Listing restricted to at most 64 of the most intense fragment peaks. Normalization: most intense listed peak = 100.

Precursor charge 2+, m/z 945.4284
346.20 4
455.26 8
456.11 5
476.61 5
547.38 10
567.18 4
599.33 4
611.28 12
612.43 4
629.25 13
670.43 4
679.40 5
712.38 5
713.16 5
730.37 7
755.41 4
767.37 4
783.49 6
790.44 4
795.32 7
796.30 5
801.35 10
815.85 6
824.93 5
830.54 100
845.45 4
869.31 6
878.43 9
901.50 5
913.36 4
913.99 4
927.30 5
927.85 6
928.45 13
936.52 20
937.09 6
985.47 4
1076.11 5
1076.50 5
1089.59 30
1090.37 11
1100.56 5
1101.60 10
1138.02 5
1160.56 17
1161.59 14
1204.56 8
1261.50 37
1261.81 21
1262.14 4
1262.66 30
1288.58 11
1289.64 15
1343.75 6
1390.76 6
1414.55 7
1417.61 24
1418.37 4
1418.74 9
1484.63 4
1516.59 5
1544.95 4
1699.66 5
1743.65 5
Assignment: SATNVEQAFM[+15.9949]TM[+15.9949]ASEIK
P(correct): 99%
Modifications: oxidation on M10 and oxidation on M12; Molecular formula: C78H128N20O30S2; Precursor mass error: -6.6 ppm; Bond coverage: 10 of 16; Protein match: Uncharacterized protein (AB1Y20_015210, A0AB34JX60); Protein positions: 154-170; Taxon: Prymnesium parvum; Observed mass: 1888.842 Da; Order not fixed by the main ion series: S1-T3, F9-M10, T11-M12, S14-I16
Identified fragments: 547.38 -> y5; 795.32 -> y7; 1089.59 -> y9; 1160.56 -> y10; 1288.58 -> y11; 1417.61 -> y12; 1516.59 -> y13; 815.85 -> y14^2; 730.37 -> b7; 801.35 -> b8; 1414.55 -> b13; 1743.65 -> b16; 455.26 -> b5-H2O; 712.38 -> b7-H2O; 713.16 -> b7-NH3; 783.49 -> b8-H2O; 1484.63 -> b14-NH3; 346.20 -> a4; 936.52 -> p-H2O^2; 1161.59 -> y10 iso1

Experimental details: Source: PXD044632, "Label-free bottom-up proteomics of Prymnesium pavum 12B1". The biological source of the sample is Prymnesium parvum. The sample: strain: 12B1; material: lyophilized cell pellet; extract: tryptic peptides (urea/SDS lysate). Enzyme: trypsin. Instrument and fragmentation method: Orbitrap Fusion, CID. Fragment tolerance: 0.5 m/z.